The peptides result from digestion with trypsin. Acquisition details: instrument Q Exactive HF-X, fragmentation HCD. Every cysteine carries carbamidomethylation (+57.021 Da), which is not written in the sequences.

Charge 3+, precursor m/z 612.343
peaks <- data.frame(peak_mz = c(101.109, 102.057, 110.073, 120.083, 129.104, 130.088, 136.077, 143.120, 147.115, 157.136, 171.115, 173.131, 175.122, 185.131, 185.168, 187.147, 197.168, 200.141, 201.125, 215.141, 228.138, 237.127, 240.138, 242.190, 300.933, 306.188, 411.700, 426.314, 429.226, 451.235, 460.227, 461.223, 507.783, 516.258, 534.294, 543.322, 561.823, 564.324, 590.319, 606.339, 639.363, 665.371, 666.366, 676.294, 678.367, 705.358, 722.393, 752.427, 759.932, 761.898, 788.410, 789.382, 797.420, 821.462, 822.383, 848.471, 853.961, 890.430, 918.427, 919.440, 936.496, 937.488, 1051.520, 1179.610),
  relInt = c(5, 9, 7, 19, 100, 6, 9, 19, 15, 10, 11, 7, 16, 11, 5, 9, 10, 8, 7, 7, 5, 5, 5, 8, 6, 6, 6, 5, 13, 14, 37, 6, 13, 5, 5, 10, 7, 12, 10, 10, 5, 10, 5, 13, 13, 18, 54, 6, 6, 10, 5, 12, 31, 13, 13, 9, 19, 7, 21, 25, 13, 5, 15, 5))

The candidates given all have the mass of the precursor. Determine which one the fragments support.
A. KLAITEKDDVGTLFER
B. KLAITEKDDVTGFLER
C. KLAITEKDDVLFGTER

(A)

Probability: 0.99
Peaks accounted for: 175.12 [y1+ +R], 451.24 [y3+ +FE], 564.32 [y4+ +L], 665.37 [y5+ +T], 722.39 [y6+ +G], 821.46 [y7+ +V], 936.50 [y8+ +D], 1051.52 [y9+ +D], 1179.61 [y10+ +K], 705.36 [y12++ +TE], 761.90 [y13++ +I], 797.42 [y14++ +A], 853.96 [y15++ +L], 242.19 [b2+ +KL], 426.31 [b4+ +AI], 507.78 [b9++], 788.41 [y14-H2O++], 101.11 [a1+], 606.34 [precursor-H2O+++], 157.14 [int LA-CO], 185.13 [int LA], 187.15 [int IT-CO], 215.14 [int IT], 102.06 [Imm-E], 120.08 [Imm-F]